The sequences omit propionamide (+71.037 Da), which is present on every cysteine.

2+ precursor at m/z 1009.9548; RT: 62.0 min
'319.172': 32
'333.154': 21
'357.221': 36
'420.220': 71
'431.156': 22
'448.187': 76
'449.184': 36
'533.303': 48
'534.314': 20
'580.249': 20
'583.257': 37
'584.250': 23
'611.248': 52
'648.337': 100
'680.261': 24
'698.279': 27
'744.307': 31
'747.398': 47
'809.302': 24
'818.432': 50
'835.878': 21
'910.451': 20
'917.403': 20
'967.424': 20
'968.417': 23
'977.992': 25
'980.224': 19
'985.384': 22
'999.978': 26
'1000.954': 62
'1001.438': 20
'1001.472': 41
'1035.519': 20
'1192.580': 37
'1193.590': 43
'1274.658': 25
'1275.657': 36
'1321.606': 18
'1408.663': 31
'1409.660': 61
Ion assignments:
319.172  y3
420.220  y4
533.303  y5
648.337  y6
747.398  y7
818.432  y8
1192.580  y12
1321.606  y13
1408.663  y14
917.403  y17²⁺
333.154  b3
448.187  b4
611.248  b5
698.279  b6
985.384  b9
431.156  b4-NH3
680.261  b6-H2O
809.302  b7-H2O
1000.954  precursor-H2O²⁺
1001.438  precursor-NH3²⁺
1193.590  y12 13C
Putative IDs: {"NAFDYSEGTDTAVDLTSGR": "very high, 99%"}
PTMs: none | Bond coverage: 13 of 18 | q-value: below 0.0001 | Species: Homo sapiens | Order taken from the database: N1-A2, G8-T9, D10-T11, S17-R19

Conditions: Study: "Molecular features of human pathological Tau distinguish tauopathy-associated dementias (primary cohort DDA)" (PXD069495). Sample origin: Homo sapiens. Experimental condition: material: cerebral cortex; clinical group: Alzheimer disease; extract: sarkosyl-insoluble fraction. The protein sample was treated with trypsin for digestion. MS instrument: timsTOF Pro.